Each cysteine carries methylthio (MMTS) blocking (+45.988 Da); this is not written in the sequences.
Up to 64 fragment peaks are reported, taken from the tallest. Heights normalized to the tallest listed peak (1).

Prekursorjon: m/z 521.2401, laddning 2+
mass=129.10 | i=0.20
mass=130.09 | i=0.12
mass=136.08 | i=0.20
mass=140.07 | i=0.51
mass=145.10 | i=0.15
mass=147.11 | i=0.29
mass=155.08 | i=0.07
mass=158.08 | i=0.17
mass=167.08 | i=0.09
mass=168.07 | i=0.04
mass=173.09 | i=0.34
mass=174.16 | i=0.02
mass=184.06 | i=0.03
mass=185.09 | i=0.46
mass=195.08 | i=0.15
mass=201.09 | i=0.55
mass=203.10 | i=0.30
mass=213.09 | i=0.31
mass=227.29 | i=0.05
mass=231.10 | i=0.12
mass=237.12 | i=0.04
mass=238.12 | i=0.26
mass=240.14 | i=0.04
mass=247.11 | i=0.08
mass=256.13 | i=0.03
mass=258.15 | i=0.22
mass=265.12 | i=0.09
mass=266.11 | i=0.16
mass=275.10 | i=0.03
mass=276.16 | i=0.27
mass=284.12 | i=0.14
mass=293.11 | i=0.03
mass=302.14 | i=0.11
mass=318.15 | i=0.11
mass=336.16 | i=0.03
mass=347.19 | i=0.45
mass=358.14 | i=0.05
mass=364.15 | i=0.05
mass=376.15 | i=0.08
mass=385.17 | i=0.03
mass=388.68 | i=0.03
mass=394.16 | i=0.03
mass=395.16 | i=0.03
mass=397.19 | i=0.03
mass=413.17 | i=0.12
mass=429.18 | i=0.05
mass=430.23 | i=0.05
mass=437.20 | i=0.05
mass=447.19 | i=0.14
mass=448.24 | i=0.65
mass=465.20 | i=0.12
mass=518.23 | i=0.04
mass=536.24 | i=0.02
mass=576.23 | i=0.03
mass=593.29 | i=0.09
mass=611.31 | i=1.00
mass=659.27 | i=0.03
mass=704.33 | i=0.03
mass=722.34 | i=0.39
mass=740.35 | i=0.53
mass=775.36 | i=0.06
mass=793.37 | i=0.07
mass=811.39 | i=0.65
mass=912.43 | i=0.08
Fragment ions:
611.31,y5
811.39,y7
448.24,y4
201.09,internal AE
740.35,y6
347.19,y3
722.34,y6-18
173.09,internal TA
213.09,b2-18
203.10,a2
147.11,y1
276.16,y2
258.15,y2-18
129.10,y1-18
136.08,imm(Y)
145.10,internal TA-28
284.12,b3-18
130.09,y1-17
413.17,b4-18
465.20,internal TAEY
231.10,b2
318.15,internal YTA-18
302.14,b3
265.12,internal YT
593.29,y5-18
247.11,internal YT-18
376.15,internal EYT-18
912.43,y8
155.08,internal TA-18
793.37,y7-18
364.15,internal AEY
430.23,y4-18
237.12,internal YT-28
397.19,y7-18^2
576.23,b5-18
394.16,internal EYT
336.16,internal YTA
293.11,internal EY
275.10,internal EY-18
Likeliest peptide: ETAEYTAEK (confidence 0.99)
PTMs: none | Elemental formula: C44H68N10O19 | Precursor error: -0.5 ppm | Matched intensity: 76% | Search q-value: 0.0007 | Residues the ladder does not order: none

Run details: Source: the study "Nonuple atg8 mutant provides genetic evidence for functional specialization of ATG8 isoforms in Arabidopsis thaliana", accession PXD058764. The sample was prepared from Arabidopsis thaliana. Sample details: strain: Col-0; material: seedlings, 7-day-old; extract: streptavidin pull-down of biotinylated proteins, on-bead trypsin digest. Digestion enzyme: trypsin. MS/MS on Orbitrap Exploris 480, fragmentation by HCD.